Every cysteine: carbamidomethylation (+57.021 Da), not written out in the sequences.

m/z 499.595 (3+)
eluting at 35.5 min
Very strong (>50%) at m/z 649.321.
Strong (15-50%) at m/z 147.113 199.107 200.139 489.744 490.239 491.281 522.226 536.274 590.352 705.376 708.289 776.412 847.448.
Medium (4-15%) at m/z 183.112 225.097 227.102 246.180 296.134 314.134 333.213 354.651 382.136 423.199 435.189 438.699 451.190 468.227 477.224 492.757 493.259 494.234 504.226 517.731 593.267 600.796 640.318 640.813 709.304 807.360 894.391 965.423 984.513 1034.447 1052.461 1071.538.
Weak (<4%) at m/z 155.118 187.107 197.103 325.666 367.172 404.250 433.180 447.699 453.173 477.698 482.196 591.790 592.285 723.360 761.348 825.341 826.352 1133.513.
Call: AKPESHAADVSASVK
Chance of being right: 0.99
Alternatives: none
Modified residues: none; Formula: C63H105N19O23; Calculated mass: 1495.7631 Da; Matched intensity: 71%; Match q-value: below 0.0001; Protein: GTP cyclohydrolase 1 (folE, Q6MK87); Organism: Bdellovibrio bacteriovorus; Order taken from the database: A1-K2
Peak labels: y1 = 147.113; b2-NH3 = 183.112; internal VS = 187.107; internal SH-CO = 197.103; internal PE-CO = 199.107; b2 = 200.139; internal SH = 225.097; internal PE = 227.102; y2 = 246.180; internal SHA = 296.134; internal PES = 314.134; b6²⁺ = 325.666; y3 = 333.213; internal SHAA = 367.172; y4 = 404.250; internal PESH = 451.190; y5 = 491.281; y10²⁺ = 492.757; y10²⁺ iso1 = 493.259; internal PESHA = 522.226; y11²⁺ = 536.274; y6 = 590.352; y12-H2O²⁺ = 591.790; y12-NH3²⁺ = 592.285; internal PESHAA = 593.267; y12²⁺ = 600.796; y13-H2O²⁺ = 640.318; y13-NH3²⁺ = 640.813; y13²⁺ = 649.321; y7 = 705.376; y8 = 776.412; y9 = 847.448; y10 = 984.513; y11 = 1071.538

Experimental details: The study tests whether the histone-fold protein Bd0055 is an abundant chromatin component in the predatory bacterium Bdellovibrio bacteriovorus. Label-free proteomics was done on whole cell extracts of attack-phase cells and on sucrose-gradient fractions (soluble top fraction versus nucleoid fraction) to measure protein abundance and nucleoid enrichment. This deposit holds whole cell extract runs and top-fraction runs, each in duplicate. Sample details: organism: Bdellovibrio bacteriovorus; material: cells; extract: whole cell extract; method: Q Exactive, HCD, 120 min gradient. Protease for the digest: trypsin. Dissociation method: HCD.